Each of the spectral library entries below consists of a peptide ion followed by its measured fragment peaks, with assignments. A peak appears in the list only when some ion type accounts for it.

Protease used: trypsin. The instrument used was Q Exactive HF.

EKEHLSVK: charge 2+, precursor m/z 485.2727
72.081;0.251 imm. V
84.045;0.043 imm. E-H2O
84.081;0.453 imm. K-NH3
86.097;0.218 imm. L/I
101.107;0.026 imm. K
102.055;0.110 a1
110.072;0.191 imm. H
129.102;1.000 y1-H2O
130.086;0.305 y1-NH3
147.113;0.513 y1
240.134;0.179 b2-H2O
246.180;0.087 y2
251.150;0.045 HL internal
258.145;0.026 b2
267.109;0.051 EH internal
333.213;0.160 y3
353.678;0.046 b6-H2O^2+
369.177;0.044 b3-H2O
380.192;0.041 EHL internal
387.187;0.040 b3
420.750;0.080 y7^2+
446.298;0.093 y4
476.267;0.492 parent-H2O^2+
506.237;0.067 b4-H2O
524.245;0.028 b4
583.360;0.109 y5
619.319;0.051 b5-H2O
694.388;0.044 y6-H2O
706.347;0.053 b6-H2O
712.398;0.171 y6
724.355;0.031 b6
805.415;0.038 b7-H2O
Confidence: 99%

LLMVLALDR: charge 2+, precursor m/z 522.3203
86.097;1.000 imm. L/I
104.053;0.129 imm. M
112.087;0.017 imm. R-NH3
175.119;0.197 y1
185.129;0.019 LA internal
185.165;0.102 VL-CO internal
199.181;0.455 a2
203.122;0.105 MV-CO internal
213.160;0.051 VL internal
217.136;0.025 LM-CO internal
227.176;0.340 b2
231.117;0.060 MV internal
245.133;0.025 LM internal
273.120;0.022 y2-NH3
290.145;0.022 y2
344.202;0.028 LMV internal
358.216;0.042 b3
386.205;0.016 y3-NH3
403.231;0.031 y3
474.268;0.102 y4
587.353;0.163 y5
686.421;0.104 y6
817.461;0.117 y7
Confidence: 99%